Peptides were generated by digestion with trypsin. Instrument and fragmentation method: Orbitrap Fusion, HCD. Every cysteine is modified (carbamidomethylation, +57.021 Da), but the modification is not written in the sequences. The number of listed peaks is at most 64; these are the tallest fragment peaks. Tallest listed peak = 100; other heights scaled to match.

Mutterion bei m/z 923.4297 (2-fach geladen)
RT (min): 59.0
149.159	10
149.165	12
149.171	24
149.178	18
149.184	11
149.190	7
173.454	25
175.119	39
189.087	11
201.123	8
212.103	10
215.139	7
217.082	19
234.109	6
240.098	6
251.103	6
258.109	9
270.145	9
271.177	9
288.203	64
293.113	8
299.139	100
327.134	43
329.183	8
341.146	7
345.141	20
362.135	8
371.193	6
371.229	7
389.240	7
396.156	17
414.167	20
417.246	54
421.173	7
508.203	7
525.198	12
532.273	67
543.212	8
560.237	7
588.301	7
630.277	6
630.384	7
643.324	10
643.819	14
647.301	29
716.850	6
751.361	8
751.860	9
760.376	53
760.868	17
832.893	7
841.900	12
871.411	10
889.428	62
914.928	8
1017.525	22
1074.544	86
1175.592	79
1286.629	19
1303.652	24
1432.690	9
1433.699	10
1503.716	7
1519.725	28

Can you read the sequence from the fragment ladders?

The uncharged mass of the precursor at m/z 923.4297 (2+) is 1844.845 Da.

y ions, from the C-terminus, starting at water plus a proton (19.018):
y1 175.119: +156.101 = R
y2 288.203: +113.084 = L/I
y3 417.246: +129.043 = E
y4 532.273: +115.027 = D
y5 647.301: +115.028 = D
y7 889.428: +242.127 = tentatively E + L/I, or K + N, order unknown
y8 1017.525: +128.097 = K
y9 1074.544: +57.019 = G
y10 1175.592: +101.048 = T
y11 1303.652: +128.060 = Q
y12 1432.690: +129.038 = E
y13 1519.725: +87.035 = S
Delta (MH+ - last y): 326.13 = maybe Y + Y

Here is the b series, read from the N-terminus and starting from a proton (1.007):
b2 327.134: +326.127 = maybe Y + Y
b3 414.167: +87.033 = S
b4 543.212: +129.045 = E

Partial sequence: [gap 326.127]SEQTGK[gap 242.127]DDELR. Read L as L or I.

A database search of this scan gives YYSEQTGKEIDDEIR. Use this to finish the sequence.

326.127: YY, 326.127 by calculation
242.127: EI, 242.127 by calculation
Calculated mass 1844.843 Da; observed 1844.845 Da.

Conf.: 99%
Matched peaks: y1 +R = 175.119, y2 +I = 288.203, y3 +E = 417.246, y4 +D = 532.273, y5 +D = 647.301, y7 +EI = 889.428, y8 +K = 1017.525, y9 +G = 1074.544, y10 +T = 1175.592, y10++ = 588.301, y11 +Q = 1303.652, y12 +E = 1432.690, y12++ = 716.850, y13 +S = 1519.725, y14++ +Y = 841.900, b2 +YY = 327.134, b3 +S = 414.167, b4 +E = 543.212, y2-NH3 = 271.177, y5-NH3 = 630.277, y7-H2O = 871.411, y11-NH3 = 1286.629, y11-H2O++ = 643.324, y11-NH3++ = 643.819, y13-H2O++ = 751.361, y13-NH3++ = 751.860, y14-H2O++ = 832.893, b3-H2O = 396.156, b4-H2O = 525.198, a2 = 299.139, internal-SE-CO = 189.087, internal-SE = 217.082, internal-EQ-H2O = 240.098, internal-YS = 251.103, internal-EQ = 258.109, internal-SEQ = 345.141, internal-KEI = 371.229, internal-YSEQ = 508.203, y12 iso1 = 1433.699